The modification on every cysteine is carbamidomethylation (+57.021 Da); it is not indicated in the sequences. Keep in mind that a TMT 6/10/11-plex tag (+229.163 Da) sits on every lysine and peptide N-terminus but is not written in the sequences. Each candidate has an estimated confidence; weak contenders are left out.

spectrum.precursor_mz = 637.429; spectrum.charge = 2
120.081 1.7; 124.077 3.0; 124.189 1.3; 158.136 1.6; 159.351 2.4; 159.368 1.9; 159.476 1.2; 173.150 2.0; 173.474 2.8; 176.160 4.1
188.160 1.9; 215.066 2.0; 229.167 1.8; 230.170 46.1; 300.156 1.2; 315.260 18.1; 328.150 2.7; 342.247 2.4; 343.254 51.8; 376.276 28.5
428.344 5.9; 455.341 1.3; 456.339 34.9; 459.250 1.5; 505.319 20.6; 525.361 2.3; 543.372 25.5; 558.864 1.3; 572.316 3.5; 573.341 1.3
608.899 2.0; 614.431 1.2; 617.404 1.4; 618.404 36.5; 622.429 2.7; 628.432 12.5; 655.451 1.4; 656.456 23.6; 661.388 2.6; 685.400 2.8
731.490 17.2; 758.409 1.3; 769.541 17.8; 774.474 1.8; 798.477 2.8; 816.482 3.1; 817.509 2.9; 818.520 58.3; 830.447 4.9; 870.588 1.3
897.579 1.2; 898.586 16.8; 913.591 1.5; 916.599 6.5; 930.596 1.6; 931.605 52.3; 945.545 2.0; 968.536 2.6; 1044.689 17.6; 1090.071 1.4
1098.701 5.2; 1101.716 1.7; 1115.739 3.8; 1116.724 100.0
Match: LISILEK
Match probability: 98%
Runners-up: -
Modified residues: only the fixed ones
Formula: C54[13C]8H110N10[15N]2O15
Share of listed intensity explained: 67%
Bonds covered: 6 of 6
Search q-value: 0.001
Observed mass: 1272.843 Da
Order taken from the database: none
Marked peaks:
* 376.276 = y1
* 505.319 = y2
* 618.404 = y3
* 731.490 = y4
* 818.520 = y5
* 931.605 = y6
* 343.254 = b1
* 456.339 = b2
* 543.372 = b3
* 656.456 = b4
* 769.541 = b5
* 898.586 = b6
* 913.591 = y6-18
* 525.361 = b3-18
* 315.260 = a1
* 428.344 = a2
* 870.588 = a6
* 230.170 = intact tag

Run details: Sample organism: Chlamydomonas reinhardtii. Conditions of this sample: material: extracellular vesicles from culture medium. Enzymatic digestion was performed using trypsin. Spectra were recorded on Orbitrap Fusion using HCD fragmentation.